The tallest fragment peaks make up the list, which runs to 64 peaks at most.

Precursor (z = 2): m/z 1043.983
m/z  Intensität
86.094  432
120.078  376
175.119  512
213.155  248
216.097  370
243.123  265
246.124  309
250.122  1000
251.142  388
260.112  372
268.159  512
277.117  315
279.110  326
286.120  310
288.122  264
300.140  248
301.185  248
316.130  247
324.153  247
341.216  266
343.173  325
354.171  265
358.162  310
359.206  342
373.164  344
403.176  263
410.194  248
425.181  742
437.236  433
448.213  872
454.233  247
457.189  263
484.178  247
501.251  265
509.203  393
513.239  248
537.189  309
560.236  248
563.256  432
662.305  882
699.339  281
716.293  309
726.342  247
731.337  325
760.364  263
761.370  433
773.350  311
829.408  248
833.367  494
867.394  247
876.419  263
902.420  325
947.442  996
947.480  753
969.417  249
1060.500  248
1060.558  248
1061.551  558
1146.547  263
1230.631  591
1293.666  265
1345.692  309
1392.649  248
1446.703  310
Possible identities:
1. NYFESTDGLIWVVDSADR (prob. 0.99)
Modified residues: none
Calculated mass: 2085.9643 Da
Bond coverage: 10 of 17
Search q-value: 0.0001
Protein: ADP-ribosylation factor-like protein 2 (ARL2, P36404)
Location: 79-96
Fragment assignments: imm L/I 86.094, imm F 120.078, y1 175.119, a2 250.122, y3-H2O 343.173, b3 425.181, y4 448.213, b4-NH3 537.189, y6 662.305, y7 761.370, y8 947.442, y9 1060.558, y11 1230.631, y12 1345.692, y13 1446.703

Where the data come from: The specimen is from Homo sapiens. Digested with trypsin. Instrument used: TripleTOF 5600.